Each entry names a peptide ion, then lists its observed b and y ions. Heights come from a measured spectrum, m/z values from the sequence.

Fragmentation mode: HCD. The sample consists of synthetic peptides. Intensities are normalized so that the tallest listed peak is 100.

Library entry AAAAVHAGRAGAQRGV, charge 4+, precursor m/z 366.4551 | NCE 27
118.09	3	y1
143.08	25	b2
214.12	12	b3
360.53	66	y11+++
393.55	19	y12+++
417.23	17	y13+++
436.25	14	y9++
440.91	40	y14+++
459.27	4	y4
464.59	16	y15+++
471.77	62	y10++
540.29	100	y11++
587.33	2	y6
589.83	32	y12++
625.35	28	y13++
658.36	2	y7
660.87	6	y14++

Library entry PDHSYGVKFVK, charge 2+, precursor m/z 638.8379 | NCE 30
147.11	93	y1
246.18	29	y2
350.15	42	b3
393.25	27	y3
437.18	8	b4
516.25	11	b9++
521.34	10	y4
532.80	100	y9++
565.79	14	b10++
590.31	51	y10++
600.24	8	b5
657.26	10	b6
677.43	13	y6
756.33	29	b7
840.50	34	y7
927.53	66	y8
1031.49	10	b9
1064.59	24	y9
1130.56	26	b10

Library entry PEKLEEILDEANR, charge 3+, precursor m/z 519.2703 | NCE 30
175.12	11	y1
227.10	23	b2
289.16	4	y2
355.20	6	b3
359.18	7	y6++
360.20	21	y3
363.69	9	b6++
415.72	2	y7++
420.23	25	b7++
468.28	5	b4
476.77	4	b8++
489.24	35	y4
534.28	7	b9++
597.32	5	b5
604.27	100	y5
665.35	3	y11++
717.35	53	y6
726.37	24	b6
729.88	4	y12++
830.44	5	y7
839.45	30	b7
952.53	2	b8

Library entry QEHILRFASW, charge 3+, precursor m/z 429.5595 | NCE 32
205.10	100	y1
292.13	34	y2
389.22	13	b6++
395.17	28	b3
462.76	17	b7++
498.27	14	b8++
541.79	11	b9++
666.34	19	y5
779.42	34	y6
892.50	25	y7

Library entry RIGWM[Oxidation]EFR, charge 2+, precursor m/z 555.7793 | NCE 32
175.12	26	y1
270.19	3	b2
322.19	100	y2
327.21	2	b3
330.67	2	b5++
395.19	2	b6++
451.23	3	y3
513.29	7	b4
598.27	1	y4
660.33	5	b5
784.34	1	y5
789.37	27	b6
841.37	4	y6
936.44	6	b7
954.45	6	y7

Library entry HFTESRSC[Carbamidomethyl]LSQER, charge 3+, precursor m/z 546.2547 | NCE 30
175.12	12	y1
258.12	2	b4++
285.13	31	b2
423.20	2	b7++
519.25	5	y4
561.77	28	y9++
626.29	4	y10++
632.34	3	y5
676.81	83	y11++
750.35	100	y12++
845.39	11	b7
879.40	2	y7

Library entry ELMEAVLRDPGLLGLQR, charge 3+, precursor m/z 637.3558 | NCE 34
175.12	43	y1
243.13	32	b2
303.18	5	y2
378.74	4	y7++
416.26	6	y3
427.27	3	y8++
473.28	41	y4
562.83	13	y10++
574.25	4	b5
586.37	30	y5
619.37	40	y11++
668.91	46	y12++
704.43	100	y13++
756.47	16	y7
768.95	68	y14++
834.47	81	y15++
853.53	61	y8
968.55	4	y9
1057.53	4	b9